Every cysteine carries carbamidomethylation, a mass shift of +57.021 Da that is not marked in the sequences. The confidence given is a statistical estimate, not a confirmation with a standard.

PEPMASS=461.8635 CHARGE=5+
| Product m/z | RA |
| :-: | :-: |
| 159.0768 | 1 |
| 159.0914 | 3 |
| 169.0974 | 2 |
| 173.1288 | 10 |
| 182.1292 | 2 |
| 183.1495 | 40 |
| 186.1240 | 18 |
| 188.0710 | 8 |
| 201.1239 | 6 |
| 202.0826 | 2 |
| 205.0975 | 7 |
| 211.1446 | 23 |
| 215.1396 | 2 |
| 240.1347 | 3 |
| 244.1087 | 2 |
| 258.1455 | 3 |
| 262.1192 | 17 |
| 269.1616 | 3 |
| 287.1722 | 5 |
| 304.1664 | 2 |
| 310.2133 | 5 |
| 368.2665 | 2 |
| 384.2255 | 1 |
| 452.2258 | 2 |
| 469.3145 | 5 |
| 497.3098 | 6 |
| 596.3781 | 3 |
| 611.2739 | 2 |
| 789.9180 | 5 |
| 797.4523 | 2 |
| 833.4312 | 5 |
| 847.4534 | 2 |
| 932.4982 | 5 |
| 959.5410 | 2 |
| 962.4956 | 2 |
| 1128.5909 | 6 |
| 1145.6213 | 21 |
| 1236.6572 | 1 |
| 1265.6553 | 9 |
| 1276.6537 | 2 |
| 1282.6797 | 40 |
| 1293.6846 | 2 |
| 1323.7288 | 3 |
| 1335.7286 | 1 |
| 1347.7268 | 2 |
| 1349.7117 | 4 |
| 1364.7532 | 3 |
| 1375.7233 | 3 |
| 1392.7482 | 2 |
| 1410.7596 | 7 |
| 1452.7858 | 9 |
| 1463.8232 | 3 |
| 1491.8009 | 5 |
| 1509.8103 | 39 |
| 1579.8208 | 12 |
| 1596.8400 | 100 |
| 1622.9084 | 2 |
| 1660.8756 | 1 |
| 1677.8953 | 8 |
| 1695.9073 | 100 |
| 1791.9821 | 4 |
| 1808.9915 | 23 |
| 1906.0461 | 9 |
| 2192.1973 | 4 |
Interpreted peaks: y1 = 205.0975, y2 = 304.1664, y8 = 833.4312, y9 = 932.4982, y11 = 1145.6213, y12 = 1282.6797, y14 = 1452.7858, y15 = 1509.8103, y16 = 1596.8400, y17 = 1695.9073, y18 = 1808.9915, y19 = 1906.0461, y22 = 2192.1973, b2 = 215.1396, b5 = 497.3098, y11-NH3 = 1128.5909, y12-NH3 = 1265.6553, y15-H2O = 1491.8009, y16-NH3 = 1579.8208, y16-H2O++ = 789.9180, y17-H2O = 1677.8953, y18-NH3 = 1791.9821, a5 = 469.3145, internal TG = 159.0768, internal PI-CO = 183.1495, internal GK = 186.1240, internal SGG = 202.0826, internal PI = 211.1446, internal VSA-H2O = 240.1347, internal VSA = 258.1455, internal TGK-H2O = 269.1616, internal TGK = 287.1722, internal PIV = 310.2133, internal TGKP = 384.2255, imm(W) = 159.0914
Candidates:
#1 ITGKPIVSGGIHGRVSATGRGVW, 0.99
Molecular formula: C102H169N33O28; Calculated mass: 2304.2815 Da; Precursor error: -0.2 ppm; Share of listed intensity explained: 84%; Bonds covered: 14 of 22; Protein: Glutamate dehydrogenase (gdh-1, Q23621); Taxon: Caenorhabditis elegans

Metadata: Sample from Caenorhabditis elegans. Recorded for this sample: strain: syp-4::ha(ie29); gfp::cosa-1(meIs8); genotype: HA-tagged SYP-4, GFP-tagged COSA-1; material: meiotic nuclei from germline; time: young adult (48 hours after L1); medium: peptone-enriched nematode growth medium with E. coli OP50; treatment: bait: anti-HA antibody (SYP-4::HA); extract: anti-HA immunoprecipitation, in-gel digestion. Protein cleavage by chymotrypsin.